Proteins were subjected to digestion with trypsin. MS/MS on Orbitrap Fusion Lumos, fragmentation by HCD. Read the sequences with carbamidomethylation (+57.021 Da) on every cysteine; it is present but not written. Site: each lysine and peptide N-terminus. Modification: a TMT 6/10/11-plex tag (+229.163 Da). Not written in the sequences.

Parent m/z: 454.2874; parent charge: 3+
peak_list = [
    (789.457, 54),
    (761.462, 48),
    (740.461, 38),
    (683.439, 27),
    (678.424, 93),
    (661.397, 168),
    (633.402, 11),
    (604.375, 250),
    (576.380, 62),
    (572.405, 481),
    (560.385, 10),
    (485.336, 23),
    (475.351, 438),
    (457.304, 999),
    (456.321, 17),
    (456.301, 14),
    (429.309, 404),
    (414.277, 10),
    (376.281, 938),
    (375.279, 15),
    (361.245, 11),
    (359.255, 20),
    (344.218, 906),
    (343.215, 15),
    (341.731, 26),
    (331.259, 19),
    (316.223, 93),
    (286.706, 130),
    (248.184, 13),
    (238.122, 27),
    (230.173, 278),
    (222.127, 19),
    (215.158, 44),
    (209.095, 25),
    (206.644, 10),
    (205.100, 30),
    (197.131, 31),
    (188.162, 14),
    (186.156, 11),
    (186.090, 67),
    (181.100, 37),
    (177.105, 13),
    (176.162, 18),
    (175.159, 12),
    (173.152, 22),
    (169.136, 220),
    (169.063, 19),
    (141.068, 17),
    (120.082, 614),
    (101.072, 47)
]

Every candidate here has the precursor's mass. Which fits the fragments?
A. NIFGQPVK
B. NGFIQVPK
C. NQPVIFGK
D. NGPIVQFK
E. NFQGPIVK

NIFGQPVK, choice A.

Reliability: 0.99
Interpreted peaks: 457.304 is b2 | 376.281 is y1 | 344.218 is b1 | 120.082 is immonium F | 572.405 is y3 | 475.351 is y2 | 429.309 is a2 | 230.173 is intact tag | 604.375 is b3 | 169.136 is internal PV-CO | 661.397 is b4 | 286.706 is y3²⁺ | 316.223 is a1 | 186.090 is internal GQ | 576.380 is a3 | 789.457 is b5 | 761.462 is a5 | 101.072 is immonium Q | 740.461 is y5-NH3 | 197.131 is internal PV | 205.100 is internal FG | 683.439 is y4-NH3 | 359.255 is y1-NH3 | 177.105 is internal FG-CO | 633.402 is a4